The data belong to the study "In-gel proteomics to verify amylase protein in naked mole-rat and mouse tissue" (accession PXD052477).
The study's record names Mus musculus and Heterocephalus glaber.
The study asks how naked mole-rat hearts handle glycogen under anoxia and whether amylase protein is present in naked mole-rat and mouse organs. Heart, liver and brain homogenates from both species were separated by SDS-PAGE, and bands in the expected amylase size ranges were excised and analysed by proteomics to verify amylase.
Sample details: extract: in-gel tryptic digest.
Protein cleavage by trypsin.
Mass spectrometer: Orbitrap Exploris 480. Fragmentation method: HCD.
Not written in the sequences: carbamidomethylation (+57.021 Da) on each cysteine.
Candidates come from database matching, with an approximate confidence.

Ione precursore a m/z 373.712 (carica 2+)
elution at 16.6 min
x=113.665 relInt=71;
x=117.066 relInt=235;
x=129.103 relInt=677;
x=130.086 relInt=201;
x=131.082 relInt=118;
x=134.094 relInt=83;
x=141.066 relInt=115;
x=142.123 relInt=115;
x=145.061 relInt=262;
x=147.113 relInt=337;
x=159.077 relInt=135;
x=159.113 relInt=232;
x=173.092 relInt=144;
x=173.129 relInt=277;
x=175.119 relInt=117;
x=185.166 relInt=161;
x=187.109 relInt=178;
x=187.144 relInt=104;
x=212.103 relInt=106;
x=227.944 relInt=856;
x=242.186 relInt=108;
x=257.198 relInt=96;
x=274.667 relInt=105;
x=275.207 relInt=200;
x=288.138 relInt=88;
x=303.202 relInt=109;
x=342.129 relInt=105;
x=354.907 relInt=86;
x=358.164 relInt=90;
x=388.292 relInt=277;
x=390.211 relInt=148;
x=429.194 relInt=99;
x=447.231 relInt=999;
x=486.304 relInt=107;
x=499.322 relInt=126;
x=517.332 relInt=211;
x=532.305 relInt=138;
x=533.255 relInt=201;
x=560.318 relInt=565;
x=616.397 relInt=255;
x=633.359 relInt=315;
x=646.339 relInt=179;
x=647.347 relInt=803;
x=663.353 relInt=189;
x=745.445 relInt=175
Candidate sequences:
1. VSLGGASR [98%]
Modifications: none; Formula: C30H55N11O11; Theoretical neutral mass: 745.4083 Da; Intensity explained: 30%; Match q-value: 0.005; Stretches of unproven order: G5-S7
Annotated peaks: 175.119: y1 +R, 390.211: y4 +GAS, 447.231: y5 +G, 560.318: y6 +L, 647.347: y7 +S, 187.109: b2 +VS, 159.113: a2